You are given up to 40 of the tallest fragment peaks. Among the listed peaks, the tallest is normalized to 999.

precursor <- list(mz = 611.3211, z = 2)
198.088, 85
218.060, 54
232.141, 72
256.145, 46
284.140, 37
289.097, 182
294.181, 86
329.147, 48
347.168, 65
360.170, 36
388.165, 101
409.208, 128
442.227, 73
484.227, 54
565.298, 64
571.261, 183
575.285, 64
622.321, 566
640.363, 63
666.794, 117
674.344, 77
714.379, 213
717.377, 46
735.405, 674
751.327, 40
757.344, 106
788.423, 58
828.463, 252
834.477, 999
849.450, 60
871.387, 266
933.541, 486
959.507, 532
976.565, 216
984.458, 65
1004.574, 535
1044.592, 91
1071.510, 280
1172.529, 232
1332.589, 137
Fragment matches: 218.060 is b2, 289.097 is b3, 294.181 is y2, 329.147 is int GGVD, 360.170 is a4, 388.165 is b4, 409.208 is y3, 565.298 is y5, 622.321 is y6, 735.405 is y7, 834.477 is y8, 933.541 is y9, 1004.574 is y10
Peptide candidates:
1) GC[Carbamidomethyl]AVVLGGVDFK (0.99)
Modified residues: carbamidomethylation on C2 | Chemical formula: C54H88N14O16S | Monoisotopic mass: 1220.6223 Da | Explained intensity: 53% | Bond coverage: 8 of 11 | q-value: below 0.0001 | Protein match: proteasome endopeptidase complex (BN1205_050900, B6KVJ3) | Protein positions: 229-240 | Measured neutral mass: 1220.628 Da | Residues whose order the peaks leave open: G1-C2, G8-V9, F11-K12

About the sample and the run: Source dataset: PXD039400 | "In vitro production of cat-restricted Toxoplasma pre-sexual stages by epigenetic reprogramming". The study covers Homo sapiens and Toxoplasma gondii RH. Protein cleavage by trypsin. The instrument in this experiment was Q Exactive HF.